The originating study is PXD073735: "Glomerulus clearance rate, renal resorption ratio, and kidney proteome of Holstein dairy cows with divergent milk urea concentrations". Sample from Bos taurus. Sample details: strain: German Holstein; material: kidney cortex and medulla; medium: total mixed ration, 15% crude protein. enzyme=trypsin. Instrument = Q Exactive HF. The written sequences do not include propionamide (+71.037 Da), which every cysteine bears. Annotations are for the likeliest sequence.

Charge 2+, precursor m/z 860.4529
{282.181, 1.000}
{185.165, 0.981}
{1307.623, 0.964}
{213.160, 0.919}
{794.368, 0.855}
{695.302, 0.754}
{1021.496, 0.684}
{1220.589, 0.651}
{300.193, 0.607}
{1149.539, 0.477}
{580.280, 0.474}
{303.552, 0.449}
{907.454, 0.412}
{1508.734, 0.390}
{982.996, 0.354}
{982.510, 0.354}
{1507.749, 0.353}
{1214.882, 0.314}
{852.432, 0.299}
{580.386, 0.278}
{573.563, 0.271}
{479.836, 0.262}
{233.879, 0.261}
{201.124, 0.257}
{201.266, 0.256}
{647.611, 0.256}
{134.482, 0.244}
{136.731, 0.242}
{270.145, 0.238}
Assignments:
a2 185.165
y2-NH3 201.124
b2 213.160
b3-H2O 282.181
b3 300.193
y5 580.280
y6 695.302
y7 794.368
y8 907.454
y9 1021.496
y10 1149.539
y11 1220.589
y12 1307.623
y14 1507.749
Sequence: LVSLSAQNLVDCSTAK - very strong
Formula: C72H126N20O26S; Calculated mass: 1718.8873 Da; Precursor mass error: +2.3 ppm; Matched intensity: 68%; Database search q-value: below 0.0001; Taxon: Bos taurus; Neutral mass: 1718.891 Da